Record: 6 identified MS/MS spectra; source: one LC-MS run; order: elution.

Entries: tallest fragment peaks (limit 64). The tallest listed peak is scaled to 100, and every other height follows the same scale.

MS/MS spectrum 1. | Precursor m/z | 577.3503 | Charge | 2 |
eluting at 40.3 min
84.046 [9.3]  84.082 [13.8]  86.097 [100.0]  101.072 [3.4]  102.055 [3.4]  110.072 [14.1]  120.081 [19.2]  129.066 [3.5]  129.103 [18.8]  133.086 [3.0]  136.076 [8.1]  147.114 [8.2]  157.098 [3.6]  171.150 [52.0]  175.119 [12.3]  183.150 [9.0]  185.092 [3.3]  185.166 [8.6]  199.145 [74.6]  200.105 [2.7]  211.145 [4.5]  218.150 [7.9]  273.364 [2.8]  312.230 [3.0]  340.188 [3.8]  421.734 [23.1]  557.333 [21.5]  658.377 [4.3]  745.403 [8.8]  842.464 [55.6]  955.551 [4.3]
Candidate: VVIPSTPIEAK
Conf.: near certain, 99%
Formula: C53H92N12O16; Mass error: +9.2 ppm; Protein match: 2-oxoisovalerate dehydrogenase subunit beta, mitochondrial (bkdB, Q55FN7); Protein positions: 190-200
Annotation: y1 (147.114), y2 (218.150), y5 (557.333), y6 (658.377), y7 (745.403), y8 (842.464), y8++ (421.734), y9 (955.551), b2 (199.145), b3 (312.230), y1-H2O (129.103), a2 (171.150), int. PS-CO (157.098), int. IP-CO (183.150), int. PS (185.092), int. IP (211.145), int. PIE (340.188), imm. E-H2O (84.046), imm. K-NH3 (84.082), imm. L/I (86.097), imm. E (102.055)

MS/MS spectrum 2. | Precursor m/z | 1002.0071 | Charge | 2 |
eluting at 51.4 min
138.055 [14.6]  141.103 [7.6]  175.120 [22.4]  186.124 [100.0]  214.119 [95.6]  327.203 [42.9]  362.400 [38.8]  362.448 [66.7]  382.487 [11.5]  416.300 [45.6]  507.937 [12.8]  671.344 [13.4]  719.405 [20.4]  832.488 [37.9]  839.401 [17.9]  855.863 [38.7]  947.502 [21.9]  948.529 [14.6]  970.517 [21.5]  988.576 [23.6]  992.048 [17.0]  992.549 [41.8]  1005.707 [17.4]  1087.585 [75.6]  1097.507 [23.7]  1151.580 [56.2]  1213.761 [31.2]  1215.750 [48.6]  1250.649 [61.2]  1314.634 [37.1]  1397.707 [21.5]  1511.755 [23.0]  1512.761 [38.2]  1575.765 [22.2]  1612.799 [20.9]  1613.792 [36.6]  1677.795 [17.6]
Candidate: NVLTNFYGM(ox)DLTSDKLR
Conf.: near certain, 99%
Formula: C87H139N23O29S; Mass error: +8.3 ppm; Protein match: Small ribosomal subunit protein eS1 (rps3a, Q54ZW5); Protein positions: 94-110
Annotation: y1 (175.120), y3 (416.300), y6 (719.405), y7 (832.488), y8 (947.502), y10 (1151.580), y11 (1314.634), y13 (1575.765), b2 (214.119), b3 (327.203), y12-CH4SO (1397.707), y13-CH4SO (1511.755), y14-CH4SO (1612.799), b6-H2O (671.344), a2 (186.124), y13-CH4SO iso1 (1512.761), y14-CH4SO iso1 (1613.792)

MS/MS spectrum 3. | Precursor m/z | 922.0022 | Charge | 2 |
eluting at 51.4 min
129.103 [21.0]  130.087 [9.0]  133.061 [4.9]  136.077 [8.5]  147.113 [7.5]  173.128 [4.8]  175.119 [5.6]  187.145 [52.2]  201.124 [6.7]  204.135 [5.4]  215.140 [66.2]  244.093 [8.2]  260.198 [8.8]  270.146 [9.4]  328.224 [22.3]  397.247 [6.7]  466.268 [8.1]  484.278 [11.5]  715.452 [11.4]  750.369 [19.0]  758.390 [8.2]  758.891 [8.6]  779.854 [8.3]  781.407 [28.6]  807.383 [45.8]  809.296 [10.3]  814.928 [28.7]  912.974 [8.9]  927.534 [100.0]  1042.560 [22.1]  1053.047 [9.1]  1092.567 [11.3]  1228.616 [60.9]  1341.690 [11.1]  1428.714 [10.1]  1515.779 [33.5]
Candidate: TLLSSLGEDPDREGLLK
Conf.: near certain, 99%
Formula: C79H135N21O29; Mass error: +8.9 ppm; Protein match: GTP cyclohydrolase 1 (gchA, Q94465); Protein positions: 57-73
Annotation: y1 (147.113), y2 (260.198), y6 (715.452), y8 (927.534), y9 (1042.560), y11 (1228.616), y12 (1341.690), y13 (1428.714), y14 (1515.779), y14++ (758.390), y15++ (814.928), b2 (215.140), b3 (328.224), y1-H2O (129.103), y1-NH3 (130.087), b4-H2O (397.247), b5-H2O (484.278), a2 (187.145), prec-H2O++ (912.974), int. LS-CO (173.128), int. LS (201.124), y14++ iso1 (758.891)

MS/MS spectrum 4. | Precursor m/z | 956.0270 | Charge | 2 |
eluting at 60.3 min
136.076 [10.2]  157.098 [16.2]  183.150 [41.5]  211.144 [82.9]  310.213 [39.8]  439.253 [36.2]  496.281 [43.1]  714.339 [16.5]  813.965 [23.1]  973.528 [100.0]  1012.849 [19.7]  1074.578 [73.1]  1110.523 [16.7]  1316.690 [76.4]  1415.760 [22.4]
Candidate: VGEPLVEITPESSIAEIK
Conf.: very likely, 90%
Formula: C85H143N19O30; Mass error: +7.6 ppm; Protein match: Dihydrolipoamide acetyltransferase component of pyruvate dehydrogenase complex (bkdC, Q54TR7); Protein positions: 144-161
Annotation: y9 (973.528), y10 (1074.578), y12 (1316.690), y13 (1415.760), b2 (157.098), b5 (496.281), int. PL-CO (183.150), int. PL (211.144), int. PLV (310.213)

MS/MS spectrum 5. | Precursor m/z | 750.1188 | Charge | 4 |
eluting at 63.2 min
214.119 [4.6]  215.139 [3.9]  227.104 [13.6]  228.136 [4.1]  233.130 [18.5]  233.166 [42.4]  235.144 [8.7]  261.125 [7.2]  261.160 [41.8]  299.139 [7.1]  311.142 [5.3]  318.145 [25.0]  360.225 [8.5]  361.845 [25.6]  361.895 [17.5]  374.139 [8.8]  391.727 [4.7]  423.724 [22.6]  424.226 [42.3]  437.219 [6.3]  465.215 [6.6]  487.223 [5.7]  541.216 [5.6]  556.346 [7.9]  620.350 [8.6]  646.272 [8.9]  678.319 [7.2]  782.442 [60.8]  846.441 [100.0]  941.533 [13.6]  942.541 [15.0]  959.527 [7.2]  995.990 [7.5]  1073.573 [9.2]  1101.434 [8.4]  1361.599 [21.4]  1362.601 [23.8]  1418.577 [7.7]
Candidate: LFYYEKEGDSEPYGFVNLPEM(ox)INVK
Conf.: very likely, 90%
Formula: C139H201N29O43S; Mass error: +10.2 ppm; Protein match: PH domain-containing protein DDB_G0275795 (DDB_G0275795, Q1ZXL0); Protein positions: 155-179
Annotation: y3 (360.225), y5 (620.350), y7 (846.441), y7++ (423.724), y8 (959.527), y9 (1073.573), b2 (261.160), b3 (424.226), b11 (1361.599), y5-CH4SO (556.346), y7-CH4SO (782.442), y7-CH4SO++ (391.727), a2 (233.166), int. VN (214.119), int. EP (227.104), int. NL (228.136), int. PY-CO (233.130), int. PY (261.125), int. FY (311.142), int. PYG (318.145), int. PEM(ox) (374.139), int. PYGF (465.215), int. LPEM(ox) (487.223), b11 iso1 (1362.601)

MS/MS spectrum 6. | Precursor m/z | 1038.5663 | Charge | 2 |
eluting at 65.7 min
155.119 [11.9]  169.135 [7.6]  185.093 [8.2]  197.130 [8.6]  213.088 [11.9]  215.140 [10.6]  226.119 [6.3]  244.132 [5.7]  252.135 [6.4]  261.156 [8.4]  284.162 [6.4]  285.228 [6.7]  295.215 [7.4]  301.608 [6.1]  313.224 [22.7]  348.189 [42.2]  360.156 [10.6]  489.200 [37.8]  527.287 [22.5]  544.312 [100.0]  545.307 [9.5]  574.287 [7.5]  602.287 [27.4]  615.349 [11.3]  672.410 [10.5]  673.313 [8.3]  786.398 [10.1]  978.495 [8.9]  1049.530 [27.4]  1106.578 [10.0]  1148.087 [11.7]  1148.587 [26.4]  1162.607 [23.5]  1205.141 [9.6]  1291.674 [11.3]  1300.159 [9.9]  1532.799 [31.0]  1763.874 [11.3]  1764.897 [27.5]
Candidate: KLAPDFEILADTFAPVSNK
Conf.: very likely, 90%
Formula: C96H150N22O29; Mass error: +11.6 ppm; Protein match: Protein disulfide-isomerase 1 (pdi1, Q86IA3); Protein positions: 56-74
Annotation: y2 (261.156), y3 (348.189), y5 (544.312), y6 (615.349), y9 (978.495), y10 (1049.530), y11 (1162.607), y16 (1763.874), b3 (313.224), b14 (1532.799), y2-NH3 (244.132), y5-NH3 (527.287), b3-H2O (295.215), a3 (285.228), int. PV-CO (169.135), int. PD-CO (185.093), int. PV (197.130), int. PD (213.088), int. PVS (284.162), int. PDF (360.156), int. PDFE (489.200), int. PDFEI (602.287)

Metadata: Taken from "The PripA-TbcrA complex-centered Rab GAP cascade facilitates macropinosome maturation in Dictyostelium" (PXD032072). The sample is from Dictyostelium discoideum. Enzyme used for proteolysis: trypsin. Acquisition details: instrument Q Exactive, fragmentation HCD.